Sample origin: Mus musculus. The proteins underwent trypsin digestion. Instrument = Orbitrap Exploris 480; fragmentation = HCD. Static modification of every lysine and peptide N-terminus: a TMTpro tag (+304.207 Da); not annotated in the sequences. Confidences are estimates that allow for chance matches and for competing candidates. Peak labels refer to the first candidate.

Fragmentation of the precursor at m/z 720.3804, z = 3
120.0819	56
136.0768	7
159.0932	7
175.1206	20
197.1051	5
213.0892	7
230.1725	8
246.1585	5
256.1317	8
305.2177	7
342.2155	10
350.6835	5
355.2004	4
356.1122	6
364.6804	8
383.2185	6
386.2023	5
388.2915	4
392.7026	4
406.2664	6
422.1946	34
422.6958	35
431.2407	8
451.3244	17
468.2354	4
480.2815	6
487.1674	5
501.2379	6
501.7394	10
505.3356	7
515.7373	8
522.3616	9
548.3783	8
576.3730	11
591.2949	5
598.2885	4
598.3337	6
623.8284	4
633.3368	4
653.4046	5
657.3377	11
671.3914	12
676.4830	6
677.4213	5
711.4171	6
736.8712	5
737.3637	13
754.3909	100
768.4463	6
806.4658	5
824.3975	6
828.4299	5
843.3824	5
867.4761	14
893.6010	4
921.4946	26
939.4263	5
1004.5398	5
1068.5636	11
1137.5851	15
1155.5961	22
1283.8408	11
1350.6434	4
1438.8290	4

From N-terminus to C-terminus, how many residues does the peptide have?
16 residues long.

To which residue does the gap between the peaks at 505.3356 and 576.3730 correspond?
The observed gap, 71.0374, agrees with the residue mass of alanine (A), 71.0371.

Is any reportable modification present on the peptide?
No reportable modification.

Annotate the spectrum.
y1 = 175.12; y3 = 431.24; y5 = 657.34; y6 = 754.39; y7 = 867.48; y8 = 1004.54; b1 = 406.27; b2 = 505.34; b3 = 576.37; b4 = 677.42; b5 = 806.47; b6 = 921.49; b7 = 1068.56; b8 = 1155.60; y6-17 = 737.36; b8-18 = 1137.59; a3 = 548.38; F immonium = 120.08; intact tag = 305.22

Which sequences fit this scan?
TVATEDFSHLPPEQQR
Reliability: 99%

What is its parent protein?
Cdc42-interacting protein 4 (Trip10, Q8CJ53), residues 385 to 400.

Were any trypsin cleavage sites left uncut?
It has none.

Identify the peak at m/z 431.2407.
Peak at m/z 431.2407, assigned y3: the last 3 residues (QQR), charge 1+.

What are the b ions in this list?
b1, b2, b3, b4, b5, b6, b7 and b8.